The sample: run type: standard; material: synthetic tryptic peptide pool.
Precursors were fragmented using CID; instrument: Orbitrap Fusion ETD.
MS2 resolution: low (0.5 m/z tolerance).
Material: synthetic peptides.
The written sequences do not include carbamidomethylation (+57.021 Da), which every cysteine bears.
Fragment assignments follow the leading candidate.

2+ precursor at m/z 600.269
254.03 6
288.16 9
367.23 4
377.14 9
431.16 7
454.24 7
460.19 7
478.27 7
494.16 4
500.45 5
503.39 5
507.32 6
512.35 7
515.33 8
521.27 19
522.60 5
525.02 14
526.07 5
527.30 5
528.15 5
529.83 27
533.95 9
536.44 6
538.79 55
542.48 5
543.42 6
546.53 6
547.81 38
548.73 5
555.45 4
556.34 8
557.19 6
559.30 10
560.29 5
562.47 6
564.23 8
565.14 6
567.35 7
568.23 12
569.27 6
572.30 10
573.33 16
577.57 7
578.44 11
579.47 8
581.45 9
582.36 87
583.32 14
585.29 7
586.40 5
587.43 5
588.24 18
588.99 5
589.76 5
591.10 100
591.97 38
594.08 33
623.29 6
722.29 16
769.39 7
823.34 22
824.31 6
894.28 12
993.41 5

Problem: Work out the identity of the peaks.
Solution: 431.16 (y4); 559.30 (y5 +Q); 722.29 (y6 +Y); 823.34 (y7 +T); 894.28 (y8 +A); 521.27 (y9^2 +F); 377.14 (b4); 478.27 (b5 +T); 769.39 (b7 +YQ); 993.41 (b9 +HS); 547.81 (b10^2 +T); 288.16 (b3-18); 460.19 (b5-18); 623.29 (b6-18); 591.10 (prec-18^2); 824.31 (y7+i)

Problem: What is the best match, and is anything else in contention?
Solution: {"ASFATYQHSTS": "99%"}